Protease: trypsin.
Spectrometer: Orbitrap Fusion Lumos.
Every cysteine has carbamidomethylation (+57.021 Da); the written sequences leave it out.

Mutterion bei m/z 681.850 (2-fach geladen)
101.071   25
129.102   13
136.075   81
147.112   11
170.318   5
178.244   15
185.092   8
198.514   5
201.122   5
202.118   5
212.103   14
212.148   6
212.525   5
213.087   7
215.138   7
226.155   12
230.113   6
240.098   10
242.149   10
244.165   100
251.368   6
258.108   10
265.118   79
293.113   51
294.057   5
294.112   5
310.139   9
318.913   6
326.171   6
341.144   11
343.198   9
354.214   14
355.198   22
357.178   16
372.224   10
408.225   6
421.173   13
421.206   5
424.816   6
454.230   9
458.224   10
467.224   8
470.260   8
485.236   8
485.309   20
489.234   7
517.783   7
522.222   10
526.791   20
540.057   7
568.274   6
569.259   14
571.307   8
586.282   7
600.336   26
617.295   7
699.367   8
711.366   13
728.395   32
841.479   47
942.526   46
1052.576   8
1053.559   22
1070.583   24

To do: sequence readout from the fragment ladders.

The precursor sits at m/z 681.850 with charge 2+, so the neutral mass is 1361.685 Da.

y ions in order from the C-terminus, measured from water plus a proton (19.018):
y1 147.112: +128.094 = K
y2 244.165: +97.053 = P
y3 372.224: +128.059 = Q
y4 485.309: +113.085 = L/I
y5 600.336: +115.027 = D
y6 728.395: +128.059 = Q
y7 841.479: +113.084 = L/I
y8 942.526: +101.047 = T
y9 1070.583: +128.057 = Q
The whole peptide (MH+) lies 292.11 above the last y ion, matching possibly E + Y

b series read N-terminus first; origin at a proton (1.007):
b2 293.113: +292.106 = possibly E + Y
b3 421.173: +128.060 = Q
b4 522.222: +101.049 = T

Putting the steps together: (292.106 Da)QTLQDLQPK. This is not a full sequence. I and L are not distinguished.

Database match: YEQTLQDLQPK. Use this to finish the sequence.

YE accounts for the 292.106 gap (calc. 292.106).
Calculated mass 1361.683 Da; observed 1361.685 Da.

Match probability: 99%
Fragment ions:
y2	244.17
immonium Y	136.08
a2	265.12
b2	293.11
y7	841.48
y8	942.53
y6	728.40
y5	600.34
immonium Q	101.07
y9	1070.58
y3-NH3	355.20
y9-NH3	1053.56
y9-H2O(2+)	526.79
y4	485.31
internal LQD	357.18
y3-H2O	354.21
internal QT-H2O	212.10
y1-H2O	129.10
b3	421.17
y6-NH3	711.37
y2-H2O	226.16
y1	147.11
internal EQ	258.11
b4	522.22
internal TLQD	458.22
internal LQ	242.15
internal EQ-H2O	240.10
y3	372.22
internal QTL	343.20
internal DLQP	454.23
y9-H2O	1052.58
internal LQDL	470.26
internal QDLQ	485.24
b5-H2O	617.30
internal TL	215.14
internal QT	230.11
internal QT-CO	202.12